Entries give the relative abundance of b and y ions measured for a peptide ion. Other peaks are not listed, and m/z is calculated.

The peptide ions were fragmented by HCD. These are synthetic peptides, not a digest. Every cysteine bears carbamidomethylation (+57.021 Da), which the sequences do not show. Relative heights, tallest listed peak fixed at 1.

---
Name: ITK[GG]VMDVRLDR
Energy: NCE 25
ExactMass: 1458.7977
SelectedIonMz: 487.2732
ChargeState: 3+
mass_to_charge: [175.119,215.139,329.703,387.217,452.737,457.277,502.271,556.345,623.340,643.350,658.399,673.864,687.386,773.426,802.413]
RelativeIntensity: [0.040,0.090,1.000,0.040,0.090,0.040,0.230,0.030,0.610,0.020,0.020,0.760,0.010,0.050,0.140]
label: ["y1","b2","y5 2+","y6 2+","y7 2+","b3","y8 2+","b4","y9 2+","b10 2+","y5","y10 2+","b5","y6","b6"]

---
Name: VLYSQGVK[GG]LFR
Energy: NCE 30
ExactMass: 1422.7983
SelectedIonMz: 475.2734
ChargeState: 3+
mass_to_charge: [175.119,213.160,322.187,339.208,388.742,417.253,435.271,463.255,481.283,524.799,606.330,662.872,677.409,776.478,833.499,961.558,1048.590]
RelativeIntensity: [0.200,0.320,0.250,0.030,0.030,0.080,0.340,0.030,0.120,0.350,0.360,0.080,0.620,0.160,1.000,0.310,0.380]
label: ["y1","b2","y2","y4 2+","y5 2+","y6 2+","y3","b4","y7 2+","y8 2+","y9 2+","y10 2+","y4","y5","y6","y7","y8"]

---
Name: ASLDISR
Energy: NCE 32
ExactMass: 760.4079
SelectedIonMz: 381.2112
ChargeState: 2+
mass_to_charge: [159.076,175.119,262.151,375.235,490.262,603.346,690.378]
RelativeIntensity: [0.140,0.180,0.140,0.590,1.000,0.490,0.260]
label: ["b2","y1","y2","y3","y4","y5","y6"]

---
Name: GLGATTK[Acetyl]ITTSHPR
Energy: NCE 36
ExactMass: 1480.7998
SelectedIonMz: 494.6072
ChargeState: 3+
mass_to_charge: [171.113,175.119,205.119,228.134,248.635,272.172,299.171,349.683,400.219,406.225,409.231,491.277,496.263,501.267,541.801,592.325,597.310,656.354,698.358,811.442,981.548,1082.595,1183.643]
RelativeIntensity: [0.280,0.050,0.010,0.210,0.010,0.380,0.050,0.020,0.010,0.020,0.120,0.080,0.190,0.040,0.050,0.040,0.310,0.030,1.000,0.700,0.250,0.090,0.020]
label: ["b2","y1","y3 2+","b3","y4 2+","y2","b4","y6 2+","b5","y7 2+","y3","y8 2+","y4","b6","y9 2+","y10 2+","y5","y12 2+","y6","y7","y8","y9","y10"]

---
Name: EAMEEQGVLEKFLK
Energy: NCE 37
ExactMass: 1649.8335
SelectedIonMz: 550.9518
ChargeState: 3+
mass_to_charge: [147.113,201.087,260.197,332.127,389.247,407.265,438.781,461.170,467.292,531.321,535.360,590.213,595.843,660.364,664.403,725.884,775.293,777.487,876.555,933.577,1061.635,1190.678,1319.721]
RelativeIntensity: [0.630,0.330,0.360,0.060,0.340,0.510,0.040,0.030,0.160,0.100,0.550,0.010,0.090,0.120,0.570,0.030,0.010,1.000,0.130,0.590,0.080,0.070,0.020]
label: ["y1","b2","y2","b3","y6 2+","y3","y7 2+","b4","y8 2+","y9 2+","y4","b5","y10 2+","y11 2+","y5","y12 2+","b7","y6","y7","y8","y9","y10","y11"]

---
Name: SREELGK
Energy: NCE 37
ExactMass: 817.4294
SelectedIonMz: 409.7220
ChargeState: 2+
mass_to_charge: [147.113,204.134,244.140,317.218,373.183,502.226,575.304,615.310,672.331]
RelativeIntensity: [0.280,0.320,0.110,0.070,0.140,1.000,0.030,0.160,0.250]
label: ["y1","y2","b2","y3","b3","b4","y5","b5","b6"]

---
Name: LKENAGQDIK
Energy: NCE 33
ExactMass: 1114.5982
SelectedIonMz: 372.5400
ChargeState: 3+
mass_to_charge: [147.113,242.186,243.140,260.197,278.658,307.169,371.229,375.224,485.272,501.764,503.282,556.309,560.304,613.330,631.341,745.384,856.416,874.427]
RelativeIntensity: [0.930,0.230,0.030,1.000,0.020,0.030,0.120,0.250,0.180,0.060,0.100,0.020,0.460,0.050,0.100,0.080,0.040,0.050]
label: ["y1","b2","b4 2+","y2","b5 2+","b6 2+","b3","y3","b4","y9 2+","y4","b5","y5","b6","y6","y7","b8","y8"]

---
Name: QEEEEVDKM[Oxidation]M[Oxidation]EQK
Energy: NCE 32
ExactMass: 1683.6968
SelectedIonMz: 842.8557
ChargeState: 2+
mass_to_charge: [147.113,258.108,275.171,387.151,404.214,516.194,551.249,585.263,645.236,649.784,698.285,714.305,744.305,826.380,941.407,1040.475,1134.462,1169.518,1298.560,1410.540,1427.603]
RelativeIntensity: [0.474,1.000,0.526,0.513,0.118,0.303,0.316,0.211,0.382,0.158,0.355,0.355,0.118,0.631,0.895,0.566,0.079,0.447,0.250,0.118,0.316]
label: ["y1","b2","y2","b3","y3","b4","y4","y9 2+","b5","y10 2+","y5","y11 2+","b6","y6","y7","y8","b9","y9","y10","b11","y11"]